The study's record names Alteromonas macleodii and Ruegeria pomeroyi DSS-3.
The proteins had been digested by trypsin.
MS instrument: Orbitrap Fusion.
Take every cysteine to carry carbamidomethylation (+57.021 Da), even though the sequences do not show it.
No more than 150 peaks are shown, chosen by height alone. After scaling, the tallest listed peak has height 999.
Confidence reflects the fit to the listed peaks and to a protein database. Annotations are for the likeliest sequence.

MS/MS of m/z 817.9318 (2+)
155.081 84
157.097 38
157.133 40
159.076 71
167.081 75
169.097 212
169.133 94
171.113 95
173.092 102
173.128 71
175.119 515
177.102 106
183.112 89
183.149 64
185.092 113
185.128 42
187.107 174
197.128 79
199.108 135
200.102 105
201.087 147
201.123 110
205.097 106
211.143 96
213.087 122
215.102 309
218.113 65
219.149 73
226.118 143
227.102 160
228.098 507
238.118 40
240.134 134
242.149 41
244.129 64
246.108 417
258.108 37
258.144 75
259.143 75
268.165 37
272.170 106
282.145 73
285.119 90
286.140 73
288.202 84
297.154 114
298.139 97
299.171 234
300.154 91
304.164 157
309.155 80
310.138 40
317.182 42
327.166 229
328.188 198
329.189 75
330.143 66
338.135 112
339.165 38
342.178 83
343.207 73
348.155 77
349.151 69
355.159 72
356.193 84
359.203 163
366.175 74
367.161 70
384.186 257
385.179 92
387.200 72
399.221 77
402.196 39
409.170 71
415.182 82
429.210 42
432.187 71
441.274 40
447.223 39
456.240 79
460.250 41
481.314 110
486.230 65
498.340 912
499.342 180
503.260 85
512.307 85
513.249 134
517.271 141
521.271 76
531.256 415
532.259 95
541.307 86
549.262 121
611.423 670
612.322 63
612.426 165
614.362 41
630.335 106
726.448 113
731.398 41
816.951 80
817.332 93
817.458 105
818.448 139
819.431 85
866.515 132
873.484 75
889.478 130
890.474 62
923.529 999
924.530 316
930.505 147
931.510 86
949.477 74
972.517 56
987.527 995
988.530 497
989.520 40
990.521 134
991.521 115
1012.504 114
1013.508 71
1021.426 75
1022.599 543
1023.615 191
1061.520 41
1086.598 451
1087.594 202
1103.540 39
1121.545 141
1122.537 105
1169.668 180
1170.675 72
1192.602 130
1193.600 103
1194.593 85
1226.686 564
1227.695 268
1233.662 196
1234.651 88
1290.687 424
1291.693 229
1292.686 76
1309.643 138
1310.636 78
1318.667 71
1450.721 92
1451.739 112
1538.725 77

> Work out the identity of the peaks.
175.119	y1 +R
288.202	y2 +I
498.340	y4 +PL
611.423	y5 +I
726.448	y6 +D
873.484	y7 +M[Oxidation]
930.505	y8 +G
987.527	y9 +G
1086.598	y10 +V
1233.662	y11 +F
1290.687	y12 +G
246.108	b3 +SGT
402.196	b5 +VG
549.262	b6 +F
481.314	y4-17
923.529	y9-64
1022.599	y10-64
1169.668	y11-64
1226.686	y12-64
228.098	b3-18
327.166	b4-18
384.186	b5-18
531.256	b6-18
218.113	a3
521.271	a6
240.134	int(GTV-18)
258.144	int(GTV)
304.164	int(VGF)
499.342	y4 13C
532.259	b6-18 13C
612.426	y5 13C
924.530	y9-64 13C
931.510	y8 13C
988.530	y9 13C
1087.594	y10 13C
1170.675	y11-64 13C
1227.695	y12-64 13C
1291.693	y12 13C
1292.686	y12 13C2

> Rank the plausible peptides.
#1 SGTVGFVGGM[Oxidation]DIPLIR, probability 0.99

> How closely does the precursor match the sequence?
Against the calculated m/z of 817.9322, the error is -0.4 ppm.

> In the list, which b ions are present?
b3, b5 and b6.

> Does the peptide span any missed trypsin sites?
None present.

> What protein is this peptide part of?
Sugar ABC transporter, periplasmic sugar-binding protein (SPO0379, Q5LXG2, Ruegeria pomeroyi), residues 144 to 159.